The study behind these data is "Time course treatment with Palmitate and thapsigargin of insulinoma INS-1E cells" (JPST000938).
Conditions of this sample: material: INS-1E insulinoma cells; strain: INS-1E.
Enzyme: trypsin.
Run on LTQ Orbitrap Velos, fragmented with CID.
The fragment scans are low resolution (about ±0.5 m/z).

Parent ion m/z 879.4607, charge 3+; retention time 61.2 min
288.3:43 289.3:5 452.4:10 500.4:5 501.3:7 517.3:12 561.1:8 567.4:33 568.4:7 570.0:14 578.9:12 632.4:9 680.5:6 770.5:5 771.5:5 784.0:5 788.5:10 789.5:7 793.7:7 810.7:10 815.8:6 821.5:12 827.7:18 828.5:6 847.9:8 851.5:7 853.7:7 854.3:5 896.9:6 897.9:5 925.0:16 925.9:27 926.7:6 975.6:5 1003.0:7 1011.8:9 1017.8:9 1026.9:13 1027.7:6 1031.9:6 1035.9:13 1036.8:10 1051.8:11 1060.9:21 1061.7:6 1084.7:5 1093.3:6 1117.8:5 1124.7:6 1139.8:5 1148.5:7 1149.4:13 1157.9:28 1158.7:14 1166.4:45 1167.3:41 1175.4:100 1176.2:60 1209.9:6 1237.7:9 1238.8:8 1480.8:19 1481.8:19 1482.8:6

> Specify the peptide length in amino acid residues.
Length: 18 residues.

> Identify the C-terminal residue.
Arginine (R).

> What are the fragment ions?
288.3 y2
517.3 y4
632.4 y5
788.5 y6
578.9 y9²⁺
1035.9 y16²⁺
1093.3 y17²⁺
452.4 b1
567.4 b2
680.5 b3
793.7 b4
1124.7 b6
1237.7 b7
1480.8 b9
925.0 b12²⁺
1003.0 b13²⁺
1060.9 b14²⁺
1117.8 b15²⁺
1175.4 b16²⁺
821.5 b17³⁺
770.5 y6-H2O
570.0 y9-H2O²⁺
1051.8 b14-H2O²⁺
1166.4 b16-H2O²⁺
568.4 b2+i
1238.8 b7+i
1481.8 b9+i

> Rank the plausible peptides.
[iTRAQ8plex]-FDLLW[Dioxidation]LIQDRPDRDNDLR (fairly high, 90%)

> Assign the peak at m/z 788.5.
At m/z 788.5: y6, corresponding to the last 6 residues (RDNDLR), charge 1+.

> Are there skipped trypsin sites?
Total missed: 1 (after R13).